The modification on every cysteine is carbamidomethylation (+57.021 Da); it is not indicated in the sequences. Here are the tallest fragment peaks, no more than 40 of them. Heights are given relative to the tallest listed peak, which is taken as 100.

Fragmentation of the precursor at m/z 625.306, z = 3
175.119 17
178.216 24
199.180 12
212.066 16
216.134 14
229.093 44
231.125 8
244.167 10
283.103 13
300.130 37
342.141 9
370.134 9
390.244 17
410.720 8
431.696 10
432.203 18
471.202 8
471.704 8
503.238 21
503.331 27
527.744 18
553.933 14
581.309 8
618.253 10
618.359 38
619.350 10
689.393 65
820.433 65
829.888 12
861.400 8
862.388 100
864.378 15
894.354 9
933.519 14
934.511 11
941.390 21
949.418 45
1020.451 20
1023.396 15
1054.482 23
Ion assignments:
| m/z | ion |
|---|---|
| 175.12 | y1 |
| 390.24 | y3 |
| 503.33 | y4 |
| 618.36 | y5 |
| 689.39 | y6 |
| 820.43 | y7 |
| 410.72 | y7²⁺ |
| 933.52 | y8 |
| 829.89 | y14²⁺ |
| 216.13 | b2 |
| 941.39 | b8 |
| 471.20 | b8²⁺ |
| 1054.48 | b9 |
| 527.74 | b9²⁺ |
| 471.70 | b8²⁺ 13C |
Match: SKHSEQDELMADISKR [firm]
Formula: C76H128N24O29S | Calculated monoisotopic mass: 1872.9000 Da | Explained intensity: 42% | Cleavages seen: 8 of 15 | Protein match: Melanoma inhibitory activity protein 2 (MIA2, Q96PC5)
Likely interfering peptide: NNASPFDAPCR, 2+, precursor 624.77. Ions: b2 229.09, b3 300.13, y3 432.20, y4 503.24, y7 862.39, y8 949.42, y9 1020.45

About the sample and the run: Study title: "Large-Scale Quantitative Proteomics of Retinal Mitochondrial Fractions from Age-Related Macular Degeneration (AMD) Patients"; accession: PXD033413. Source species: Homo sapiens. Conditions of this sample: material: retinal pigment epithelium, organelle-enriched fraction; clinical group: no AMD (Minnesota Grading System stage 1). The digest was prepared with trypsin. Which instrument? Orbitrap Fusion Lumos.